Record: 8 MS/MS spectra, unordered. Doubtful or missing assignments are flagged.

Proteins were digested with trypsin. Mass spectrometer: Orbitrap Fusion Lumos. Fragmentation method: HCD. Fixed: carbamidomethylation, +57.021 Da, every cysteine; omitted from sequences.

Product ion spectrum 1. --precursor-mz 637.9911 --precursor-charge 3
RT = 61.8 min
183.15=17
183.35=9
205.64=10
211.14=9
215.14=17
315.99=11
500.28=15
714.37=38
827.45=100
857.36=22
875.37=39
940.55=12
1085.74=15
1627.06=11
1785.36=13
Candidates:
1. EEKPEFDPILLRPVDD [probable, 90%]
Elemental formula: C86H134N20O29
Calculated monoisotopic mass: 1910.9626 Da
Mass error: -5.8 ppm
Residues the ladder does not order: E1-D7, L11-D16
Fragment assignments: {"714.37": "y6", "827.45": "y7", "940.55": "y8", "875.37": "b7", "857.36": "b7-H2O", "183.15": "PI-CO internal", "211.14": "PI internal"}

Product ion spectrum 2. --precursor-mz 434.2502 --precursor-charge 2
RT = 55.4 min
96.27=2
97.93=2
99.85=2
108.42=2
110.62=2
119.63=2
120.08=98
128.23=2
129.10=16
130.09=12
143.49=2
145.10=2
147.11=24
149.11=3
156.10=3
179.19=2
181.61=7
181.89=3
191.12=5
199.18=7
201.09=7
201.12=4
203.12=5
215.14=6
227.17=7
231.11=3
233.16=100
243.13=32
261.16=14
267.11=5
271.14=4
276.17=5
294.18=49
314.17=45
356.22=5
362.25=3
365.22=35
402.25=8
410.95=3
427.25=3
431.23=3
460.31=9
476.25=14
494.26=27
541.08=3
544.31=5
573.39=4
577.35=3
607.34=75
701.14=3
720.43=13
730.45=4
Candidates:
1. FIIEAFK [confident, 99%]
Elemental formula: C44H66N8O10
Calculated monoisotopic mass: 866.4902 Da
Mass error: -5.0 ppm
Residues the ladder does not order: none
Fragment assignments: {"147.11": "y1", "294.18": "y2", "365.22": "y3", "494.26": "y4", "607.34": "y5", "720.43": "y6", "261.16": "b2", "129.10": "y1-H2O", "130.09": "y1-NH3", "276.17": "y2-H2O", "476.25": "y4-H2O", "233.16": "a2", "199.18": "II-CO internal", "201.09": "EA internal", "215.14": "IE-CO internal", "227.17": "II internal", "243.13": "IE internal", "314.17": "IEA internal", "356.22": "IIE internal", "427.25": "IIEA internal", "120.08": "immonium F"}

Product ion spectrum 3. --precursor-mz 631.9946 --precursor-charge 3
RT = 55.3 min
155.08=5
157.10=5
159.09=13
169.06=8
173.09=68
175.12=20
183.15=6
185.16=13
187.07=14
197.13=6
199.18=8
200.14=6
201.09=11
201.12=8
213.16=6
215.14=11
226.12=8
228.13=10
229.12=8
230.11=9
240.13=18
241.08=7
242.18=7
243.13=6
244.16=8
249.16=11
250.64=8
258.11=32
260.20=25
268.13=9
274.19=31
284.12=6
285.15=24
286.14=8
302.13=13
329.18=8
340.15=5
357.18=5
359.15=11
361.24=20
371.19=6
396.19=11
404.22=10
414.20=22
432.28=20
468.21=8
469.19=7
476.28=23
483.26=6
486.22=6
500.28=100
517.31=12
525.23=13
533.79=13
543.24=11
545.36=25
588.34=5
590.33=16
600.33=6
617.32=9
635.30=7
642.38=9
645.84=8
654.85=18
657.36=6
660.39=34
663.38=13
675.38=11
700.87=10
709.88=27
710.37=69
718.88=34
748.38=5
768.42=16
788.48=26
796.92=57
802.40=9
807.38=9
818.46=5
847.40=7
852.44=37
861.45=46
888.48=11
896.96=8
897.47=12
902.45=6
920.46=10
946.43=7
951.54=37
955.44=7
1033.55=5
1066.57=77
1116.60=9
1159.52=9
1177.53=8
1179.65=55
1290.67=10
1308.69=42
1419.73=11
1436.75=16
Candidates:
1. TAEGVQEIDYKDIATLK [confident, 99%]
Elemental formula: C83H136N20O30
Calculated monoisotopic mass: 1892.9731 Da
Mass error: -5.9 ppm
Residues the ladder does not order: L16-K17
Fragment assignments: {"260.20": "y2", "361.24": "y3", "432.28": "y4", "545.36": "y5", "660.39": "y6", "788.48": "y7", "951.54": "y8", "476.28": "y8++", "1066.57": "y9", "533.79": "y9++", "1179.65": "y10", "590.33": "y10++", "1308.69": "y11", "654.85": "y11++", "1436.75": "y12", "718.88": "y12++", "768.42": "y13++", "796.92": "y14++", "861.45": "y15++", "896.96": "y16++", "173.09": "b2", "302.13": "b3", "359.15": "b4", "242.18": "y2-H2O", "642.38": "y6-H2O", "645.84": "y11-H2O++", "1419.73": "y12-NH3", "709.88": "y12-H2O++", "710.37": "y12-NH3++", "852.44": "y15-H2O++", "155.08": "b2-H2O", "284.12": "b3-H2O", "157.10": "GV internal", "169.06": "EG-H2O internal", "187.07": "EG internal", "197.13": "TL-H2O internal", "200.14": "VQ-CO internal", "201.09": "AE internal", "201.12": "ID-CO internal", "215.14": "TL internal", "228.13": "VQ internal", "229.12": "ID internal", "230.11": "QE-CO internal", "243.13": "EI internal", "258.11": "QE internal", "268.13": "EGV-H2O internal", "285.15": "GVQ internal", "286.14": "EGV internal", "357.18": "VQE internal", "371.19": "QEI internal", "414.20": "EGVQ internal", "486.22": "QEID internal", "897.47": "y16++ isotope"}

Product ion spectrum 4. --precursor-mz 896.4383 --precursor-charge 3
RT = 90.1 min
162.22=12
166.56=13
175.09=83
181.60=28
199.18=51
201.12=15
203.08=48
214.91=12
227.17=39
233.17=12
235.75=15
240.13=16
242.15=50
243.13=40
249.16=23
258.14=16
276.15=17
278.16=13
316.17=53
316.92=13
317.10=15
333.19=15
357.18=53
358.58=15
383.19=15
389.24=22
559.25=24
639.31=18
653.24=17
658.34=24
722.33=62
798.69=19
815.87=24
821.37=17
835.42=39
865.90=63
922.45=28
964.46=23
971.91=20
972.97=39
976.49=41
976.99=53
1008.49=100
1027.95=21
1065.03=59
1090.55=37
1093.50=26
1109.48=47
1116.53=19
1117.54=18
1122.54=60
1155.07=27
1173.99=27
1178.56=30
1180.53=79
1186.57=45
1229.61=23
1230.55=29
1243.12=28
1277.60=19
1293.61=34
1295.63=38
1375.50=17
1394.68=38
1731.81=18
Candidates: unknown

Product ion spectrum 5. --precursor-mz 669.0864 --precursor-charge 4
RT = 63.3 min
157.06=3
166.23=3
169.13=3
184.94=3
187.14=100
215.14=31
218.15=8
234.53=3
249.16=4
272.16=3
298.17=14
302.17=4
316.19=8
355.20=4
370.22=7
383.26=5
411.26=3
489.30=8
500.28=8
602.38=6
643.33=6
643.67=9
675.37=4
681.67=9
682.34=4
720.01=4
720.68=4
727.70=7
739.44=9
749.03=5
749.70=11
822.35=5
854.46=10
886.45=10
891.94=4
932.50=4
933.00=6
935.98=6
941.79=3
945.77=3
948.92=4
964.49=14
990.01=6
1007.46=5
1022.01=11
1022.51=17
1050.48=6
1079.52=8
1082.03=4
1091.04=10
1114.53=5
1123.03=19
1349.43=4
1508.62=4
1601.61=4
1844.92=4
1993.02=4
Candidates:
1. TLTISDN(deam)GVGM(ox)TRDEVIDHLGTIAK [confident, 99%]
Elemental formula: C112H189N31O42S
Calculated monoisotopic mass: 2672.3327 Da
Mass error: -6.1 ppm
Residues the ladder does not order: T1-L2, G10-D18, G21-I23, A24-K25
Fragment assignments: {"218.15": "y2", "489.30": "y5", "602.38": "y6", "739.44": "y7", "370.22": "y7++", "886.45": "y16++", "935.98": "y17++", "964.49": "y18++", "643.33": "y18+++", "1022.01": "y19++", "681.67": "y19+++", "1079.52": "y20++", "720.01": "y20+++", "1123.03": "y21++", "749.03": "y21+++", "215.14": "b2", "316.19": "b3", "932.50": "y18-CH4SO++", "990.01": "y19-CH4SO++", "1091.04": "y21-CH4SO++", "298.17": "b3-H2O", "411.26": "b4-H2O", "187.14": "a2", "272.16": "LGT internal", "302.17": "TIS internal", "643.67": "y18+++ isotope", "933.00": "y18-CH4SO++ isotope", "1022.51": "y19++ isotope"}

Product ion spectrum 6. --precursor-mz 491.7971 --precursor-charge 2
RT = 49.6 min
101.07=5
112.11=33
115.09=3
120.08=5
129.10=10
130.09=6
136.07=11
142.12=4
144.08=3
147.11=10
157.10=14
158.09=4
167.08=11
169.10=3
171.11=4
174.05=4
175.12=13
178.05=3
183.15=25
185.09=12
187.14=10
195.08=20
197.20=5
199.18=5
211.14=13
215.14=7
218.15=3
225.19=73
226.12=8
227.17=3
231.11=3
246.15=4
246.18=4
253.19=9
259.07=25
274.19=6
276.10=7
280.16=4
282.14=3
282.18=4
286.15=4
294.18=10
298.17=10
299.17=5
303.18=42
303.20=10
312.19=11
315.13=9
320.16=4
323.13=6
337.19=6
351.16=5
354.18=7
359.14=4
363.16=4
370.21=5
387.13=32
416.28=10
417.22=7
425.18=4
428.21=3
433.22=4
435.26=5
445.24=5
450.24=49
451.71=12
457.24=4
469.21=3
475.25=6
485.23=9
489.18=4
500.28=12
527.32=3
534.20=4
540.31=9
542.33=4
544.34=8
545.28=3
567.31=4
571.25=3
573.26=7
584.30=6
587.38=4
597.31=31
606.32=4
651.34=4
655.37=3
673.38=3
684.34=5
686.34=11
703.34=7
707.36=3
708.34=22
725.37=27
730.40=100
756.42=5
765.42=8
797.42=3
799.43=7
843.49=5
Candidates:
1. (+26)-IIGEQLGVK [probable, 85%]
Calculated monoisotopic mass: 981.5859 Da
Mass error: -6.3 ppm
Residues the ladder does not order: none
Fragment assignments: {"147.11": "y1", "246.18": "y2", "303.20": "y3", "416.28": "y4", "544.34": "y5", "673.38": "y6", "730.40": "y7", "843.49": "y8", "253.19": "b2", "567.31": "b5", "129.10": "y1-H2O", "130.09": "y1-NH3", "527.32": "y5-NH3", "655.37": "y6-H2O", "112.11": "a1", "225.19": "a2", "299.17": "QLG internal", "315.13": "GEQ internal", "428.21": "IGEQ internal", "101.07": "immonium Q"}

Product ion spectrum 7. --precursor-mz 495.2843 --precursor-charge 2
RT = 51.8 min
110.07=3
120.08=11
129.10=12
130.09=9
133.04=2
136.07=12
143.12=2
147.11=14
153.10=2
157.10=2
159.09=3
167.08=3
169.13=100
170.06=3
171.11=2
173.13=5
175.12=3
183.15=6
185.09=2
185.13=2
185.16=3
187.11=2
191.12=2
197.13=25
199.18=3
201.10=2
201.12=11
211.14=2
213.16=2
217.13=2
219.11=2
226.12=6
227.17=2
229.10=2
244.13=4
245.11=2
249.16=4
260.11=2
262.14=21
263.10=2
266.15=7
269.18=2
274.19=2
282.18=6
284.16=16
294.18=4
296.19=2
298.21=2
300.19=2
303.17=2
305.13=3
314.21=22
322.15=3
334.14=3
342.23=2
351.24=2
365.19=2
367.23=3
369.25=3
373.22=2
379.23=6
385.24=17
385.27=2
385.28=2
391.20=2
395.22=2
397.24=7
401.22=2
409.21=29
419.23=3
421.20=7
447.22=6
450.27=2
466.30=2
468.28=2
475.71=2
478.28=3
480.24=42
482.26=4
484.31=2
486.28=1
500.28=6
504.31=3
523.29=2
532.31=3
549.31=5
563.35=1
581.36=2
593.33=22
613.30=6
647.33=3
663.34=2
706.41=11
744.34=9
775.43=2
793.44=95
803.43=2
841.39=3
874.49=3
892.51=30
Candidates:
1. PVSLIAFDK [confident, 99%]
Elemental formula: C47H76N10O13
Calculated monoisotopic mass: 988.5593 Da
Mass error: -5.3 ppm
Residues the ladder does not order: none
Fragment assignments: {"147.11": "y1", "262.14": "y2", "409.21": "y3", "480.24": "y4", "593.33": "y5", "706.41": "y6", "793.44": "y7", "892.51": "y8", "197.13": "b2", "284.16": "b3", "397.24": "b4", "581.36": "b6", "129.10": "y1-H2O", "130.09": "y1-NH3", "244.13": "y2-H2O", "245.11": "y2-NH3", "391.20": "y3-H2O", "775.43": "y7-H2O", "874.49": "y8-H2O", "266.15": "b3-H2O", "379.23": "b4-H2O", "563.35": "b6-H2O", "169.13": "a2", "369.25": "a4", "486.28": "precursor-H2O++", "173.13": "SL-CO internal", "185.13": "IA internal", "187.11": "VS internal", "191.12": "AF-CO internal", "199.18": "LI-CO internal", "201.12": "SL internal", "219.11": "AF internal", "227.17": "LI internal", "263.10": "FD internal", "282.18": "VSL-H2O internal", "296.19": "SLI-H2O internal", "298.21": "LIA internal", "300.19": "VSL internal", "314.21": "SLI internal", "334.14": "AFD internal", "385.24": "SLIA internal", "447.22": "IAFD internal", "120.08": "immonium F"}

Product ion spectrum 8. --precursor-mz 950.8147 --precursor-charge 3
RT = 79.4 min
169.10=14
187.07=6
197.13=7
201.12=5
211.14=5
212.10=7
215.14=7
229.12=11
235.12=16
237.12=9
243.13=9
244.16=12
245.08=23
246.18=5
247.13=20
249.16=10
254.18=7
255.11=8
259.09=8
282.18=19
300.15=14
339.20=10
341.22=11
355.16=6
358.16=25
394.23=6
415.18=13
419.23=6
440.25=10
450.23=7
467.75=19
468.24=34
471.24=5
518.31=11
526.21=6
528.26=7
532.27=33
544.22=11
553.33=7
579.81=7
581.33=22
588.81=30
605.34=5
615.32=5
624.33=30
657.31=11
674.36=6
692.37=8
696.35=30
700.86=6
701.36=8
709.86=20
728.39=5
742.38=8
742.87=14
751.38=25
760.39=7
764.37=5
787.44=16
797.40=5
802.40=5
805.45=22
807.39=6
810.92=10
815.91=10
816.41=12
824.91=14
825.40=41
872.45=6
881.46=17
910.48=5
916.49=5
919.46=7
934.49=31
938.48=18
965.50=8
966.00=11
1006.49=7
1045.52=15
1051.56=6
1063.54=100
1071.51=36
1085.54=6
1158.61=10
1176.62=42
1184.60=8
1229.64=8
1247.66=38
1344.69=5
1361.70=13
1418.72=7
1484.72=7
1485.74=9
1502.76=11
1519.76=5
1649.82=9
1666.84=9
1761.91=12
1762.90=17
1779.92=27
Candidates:
1. HPLAVSSLEELANGTFLPAIGEIDELD [confident, 99%]
Elemental formula: C127H200N30O44
Calculated monoisotopic mass: 2849.4335 Da
Mass error: -3.9 ppm
Residues the ladder does not order: H1-P2, L3-A4, P18-E25, L26-D27
Fragment assignments: {"247.13": "y2", "1071.51": "y10", "1184.60": "y11", "235.12": "b2", "419.23": "b4", "518.31": "b5", "605.34": "b6", "692.37": "b7", "805.45": "b8", "934.49": "b9", "467.75": "b9++", "1063.54": "b10", "532.27": "b10++", "1176.62": "b11", "588.81": "b11++", "1247.66": "b12", "624.33": "b12++", "1361.70": "b13", "1418.72": "b14", "709.86": "b14++", "1519.76": "b15", "760.39": "b15++", "1666.84": "b16", "1779.92": "b17", "229.12": "y2-H2O", "358.16": "y3-H2O", "674.36": "b7-H2O", "787.44": "b8-H2O", "394.23": "b8-H2O++", "916.49": "b9-H2O", "1045.52": "b10-H2O", "1158.61": "b11-H2O", "579.81": "b11-H2O++", "1229.64": "b12-H2O", "615.32": "b12-H2O++", "700.86": "b14-H2O++", "751.38": "b15-H2O++", "1649.82": "b16-NH3", "824.91": "b16-H2O++", "825.40": "b16-NH3++", "1761.91": "b17-H2O", "1762.90": "b17-NH3", "881.46": "b17-H2O++", "965.50": "b19-H2O++", "966.00": "b19-NH3++", "169.10": "PA internal", "187.07": "GE internal", "201.12": "SL internal", "211.14": "PL internal", "215.14": "LE-CO internal", "243.13": "LE internal", "245.08": "DE internal", "259.09": "EE internal", "282.18": "PLA internal", "300.15": "IGE internal", "339.20": "PAIG internal", "415.18": "GEID internal", "468.24": "PAIGE internal", "471.24": "IDEL internal", "581.33": "PAIGEI internal", "701.36": "b14-H2O++ isotope"}